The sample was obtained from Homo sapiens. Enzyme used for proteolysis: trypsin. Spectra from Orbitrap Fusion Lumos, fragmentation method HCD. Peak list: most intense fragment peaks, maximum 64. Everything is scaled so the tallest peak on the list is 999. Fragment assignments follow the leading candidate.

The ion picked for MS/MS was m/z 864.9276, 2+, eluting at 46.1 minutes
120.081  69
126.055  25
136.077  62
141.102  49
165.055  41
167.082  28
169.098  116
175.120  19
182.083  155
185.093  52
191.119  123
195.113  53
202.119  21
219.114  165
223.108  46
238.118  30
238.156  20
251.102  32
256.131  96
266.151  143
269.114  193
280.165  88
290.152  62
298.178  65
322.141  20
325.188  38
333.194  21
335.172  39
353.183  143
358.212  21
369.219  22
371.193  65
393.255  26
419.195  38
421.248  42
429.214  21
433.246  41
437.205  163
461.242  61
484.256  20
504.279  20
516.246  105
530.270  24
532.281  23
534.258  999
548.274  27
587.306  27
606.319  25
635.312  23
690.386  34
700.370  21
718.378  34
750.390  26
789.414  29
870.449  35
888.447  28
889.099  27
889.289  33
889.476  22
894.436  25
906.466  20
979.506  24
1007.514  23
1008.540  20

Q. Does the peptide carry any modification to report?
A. No, none.

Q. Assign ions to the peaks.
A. immonium F 120.08; immonium Y 136.08; internal AP-28 141.10; internal PS-18 167.08; internal AP 169.10; y1 182.08; internal PS 185.09; a2 191.12; internal PP 195.11; b2 219.11; internal APS-18 238.12; y2-18 251.10; internal APS 256.13; internal PPA 266.15; y2 269.11; internal PSL-18 280.17; b3 290.15; internal PSL 298.18; y3-18 322.14; internal PPAS 353.18; y4-18 419.20; y4 437.21; internal PSLY 461.24; y5-18 516.25; y5 534.26; internal PSLYS 548.27; y6 635.31; b7 750.39; b9 894.44; b10 1007.51

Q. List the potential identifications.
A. AFAPSLYSGLSTPPASY
Confidence in the match: near certain, 99%

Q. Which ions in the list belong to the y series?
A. y1, y2, y4, y5 and y6.

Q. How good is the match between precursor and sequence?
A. The calculated m/z comes out at 864.9276, for an error of 0.0 ppm.

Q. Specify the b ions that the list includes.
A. b2, b3, b7, b9 and b10.

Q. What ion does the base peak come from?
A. The peak at m/z 534.258 comes from y5, that is, the last 5 residues (PPASY), charge 1+.